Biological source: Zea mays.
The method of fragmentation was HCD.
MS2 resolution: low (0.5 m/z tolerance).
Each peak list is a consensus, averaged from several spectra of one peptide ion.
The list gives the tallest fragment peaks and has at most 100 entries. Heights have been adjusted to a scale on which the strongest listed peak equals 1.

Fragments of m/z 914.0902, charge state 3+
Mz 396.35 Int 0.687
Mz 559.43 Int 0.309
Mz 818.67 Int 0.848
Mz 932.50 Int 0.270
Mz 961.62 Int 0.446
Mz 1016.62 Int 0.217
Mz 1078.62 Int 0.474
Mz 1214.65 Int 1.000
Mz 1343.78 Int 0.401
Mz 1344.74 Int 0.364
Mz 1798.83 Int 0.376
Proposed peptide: FENKPVNIYYEEHEQEVAENMK
Conf.: low
Peak assignments:
* 818.67 = y(13)^2
* 1016.62 = b(16)-H2O^2
* 1214.65 = y(10)
* 1343.78 = y(11)
* 1344.74 = y(11) isotope
* 1798.83 = y(14)